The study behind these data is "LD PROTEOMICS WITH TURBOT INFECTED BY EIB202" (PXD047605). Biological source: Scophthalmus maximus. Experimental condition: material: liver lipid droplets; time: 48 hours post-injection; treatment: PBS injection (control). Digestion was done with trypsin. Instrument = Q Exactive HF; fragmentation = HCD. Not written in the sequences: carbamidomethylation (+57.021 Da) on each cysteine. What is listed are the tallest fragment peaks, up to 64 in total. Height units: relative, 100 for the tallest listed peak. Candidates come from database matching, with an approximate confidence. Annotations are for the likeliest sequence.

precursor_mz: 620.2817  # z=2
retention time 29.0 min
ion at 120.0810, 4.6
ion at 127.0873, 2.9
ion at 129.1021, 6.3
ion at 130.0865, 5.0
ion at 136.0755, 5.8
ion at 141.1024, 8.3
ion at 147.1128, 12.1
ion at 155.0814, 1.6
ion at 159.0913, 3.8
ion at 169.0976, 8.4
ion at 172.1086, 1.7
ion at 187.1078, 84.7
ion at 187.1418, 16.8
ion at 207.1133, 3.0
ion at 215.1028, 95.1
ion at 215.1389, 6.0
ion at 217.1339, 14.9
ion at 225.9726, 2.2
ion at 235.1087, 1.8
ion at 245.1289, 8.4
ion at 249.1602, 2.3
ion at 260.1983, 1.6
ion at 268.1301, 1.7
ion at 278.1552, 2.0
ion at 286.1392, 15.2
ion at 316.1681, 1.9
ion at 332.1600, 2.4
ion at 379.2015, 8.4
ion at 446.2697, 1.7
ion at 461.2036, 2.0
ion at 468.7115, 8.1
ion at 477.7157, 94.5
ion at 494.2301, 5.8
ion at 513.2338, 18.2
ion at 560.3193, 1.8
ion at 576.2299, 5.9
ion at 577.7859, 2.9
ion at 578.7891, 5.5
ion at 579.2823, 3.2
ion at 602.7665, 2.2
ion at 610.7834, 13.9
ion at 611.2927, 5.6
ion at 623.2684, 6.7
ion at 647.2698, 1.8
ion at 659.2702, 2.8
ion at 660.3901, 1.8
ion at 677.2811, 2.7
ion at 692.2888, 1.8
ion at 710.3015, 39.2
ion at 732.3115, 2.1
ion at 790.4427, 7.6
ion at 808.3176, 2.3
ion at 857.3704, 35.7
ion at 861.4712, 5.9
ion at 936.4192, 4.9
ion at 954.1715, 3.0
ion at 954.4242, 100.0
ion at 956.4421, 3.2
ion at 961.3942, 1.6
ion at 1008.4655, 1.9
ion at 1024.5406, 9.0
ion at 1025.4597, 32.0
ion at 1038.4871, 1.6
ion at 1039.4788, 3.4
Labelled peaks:
ion	m/z
y1 +K	147.1128
y2 +M	278.1552
y3 +T	379.2015
y4 +D	494.2301
y5 +E	623.2684
y6 +S	710.3015
y7 +F	857.3704
y8 +P	954.4242
y8 2+	477.7157
y9 +A	1025.4597
y9 2+	513.2338
b2 +DV	215.1028
b3 +A	286.1392
y1-H2O	129.1021
y1-NH3	130.0865
y6-H2O	692.2888
y8-H2O	936.4192
y8-H2O 2+	468.7115
b3-H2O	268.1301
a2	187.1078
internal-AP-CO	141.1024
internal-AP	169.0976
internal-FS-CO	207.1133
internal-PF-CO	217.1339
internal-FS	235.1087
internal-PF	245.1289
internal-APF	316.1681
internal-PFS	332.1600
internal-PFSE	461.2036
internal-PFSED	576.2299
internal-PFSEDT	677.2811
F immonium	120.0810
Peptide call: DVAPFSEDTMK
Estimated confidence: 99%
Alternatives: none
PTMs: none; Formula: C53H82N12O20S; Calculated monoisotopic mass: 1238.5489 Da; Error: -0.0 ppm; Bond coverage: 9 of 10; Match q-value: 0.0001; Stretches of unproven order: D1-V2